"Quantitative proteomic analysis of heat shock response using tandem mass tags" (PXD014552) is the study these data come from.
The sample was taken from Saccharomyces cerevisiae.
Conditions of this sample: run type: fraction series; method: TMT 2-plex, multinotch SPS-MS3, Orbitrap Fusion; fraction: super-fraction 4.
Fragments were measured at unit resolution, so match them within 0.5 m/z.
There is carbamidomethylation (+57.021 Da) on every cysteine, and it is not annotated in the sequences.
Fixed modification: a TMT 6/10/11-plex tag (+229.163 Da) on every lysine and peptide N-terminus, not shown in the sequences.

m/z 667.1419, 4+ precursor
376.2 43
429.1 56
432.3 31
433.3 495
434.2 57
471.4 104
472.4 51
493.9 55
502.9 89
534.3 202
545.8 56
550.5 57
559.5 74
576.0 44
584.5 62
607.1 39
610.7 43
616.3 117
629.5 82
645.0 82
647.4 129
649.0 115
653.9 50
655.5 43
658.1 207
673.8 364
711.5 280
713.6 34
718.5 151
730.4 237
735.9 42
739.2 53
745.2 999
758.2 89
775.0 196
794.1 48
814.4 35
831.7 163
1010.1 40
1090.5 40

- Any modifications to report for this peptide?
  No reportable modification.

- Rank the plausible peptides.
  ICLPTFESEELIKLTGK, very strong

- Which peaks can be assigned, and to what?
  376.2 → y1+
433.3 → y2+
534.3 → y3+
647.4 → y4+
502.9 → y5++
559.5 → y6++
745.2 → y9++
616.3 → b3+
814.4 → b5+
1090.5 → b7+
653.9 → b9++
718.5 → b10++
775.0 → b11++
831.7 → b12++
1010.1 → b13++
735.9 → y9-H2O++
645.0 → b9-H2O++
434.2 → y2+ isotope